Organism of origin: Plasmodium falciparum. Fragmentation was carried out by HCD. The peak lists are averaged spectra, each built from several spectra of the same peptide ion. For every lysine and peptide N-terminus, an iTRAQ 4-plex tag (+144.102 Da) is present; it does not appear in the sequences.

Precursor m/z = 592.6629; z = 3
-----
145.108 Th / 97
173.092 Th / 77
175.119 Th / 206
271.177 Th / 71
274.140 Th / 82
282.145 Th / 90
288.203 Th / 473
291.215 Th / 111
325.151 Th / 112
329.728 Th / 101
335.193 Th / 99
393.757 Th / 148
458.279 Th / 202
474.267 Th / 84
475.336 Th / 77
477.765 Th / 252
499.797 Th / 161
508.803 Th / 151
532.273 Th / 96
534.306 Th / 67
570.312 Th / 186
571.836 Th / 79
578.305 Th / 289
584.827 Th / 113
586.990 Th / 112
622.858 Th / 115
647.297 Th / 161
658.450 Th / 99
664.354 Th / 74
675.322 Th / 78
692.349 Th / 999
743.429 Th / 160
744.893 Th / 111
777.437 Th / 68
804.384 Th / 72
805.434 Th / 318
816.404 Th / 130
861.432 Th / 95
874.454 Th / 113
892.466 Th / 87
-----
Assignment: KIQQETIDEDIR, probability 99%
Modified residues: only the fixed ones | Share of listed intensity explained: 39% | Bonds covered: 8 of 11 | Stretches of unproven order: K1-Q3, E9-D10
Peaks accounted for: 145.11: intact tag, 175.12: y1, 271.18: y2-NH3, 288.20: y2, 329.73: b3++, 393.76: b4++, 458.28: b5++, 499.80: b6-H2O++, 508.80: b6++, 532.27: y4, 586.99: parent-NH3+++, 622.86: b8++, 647.30: y5, 658.45: b3, 744.89: b10++, 861.43: y7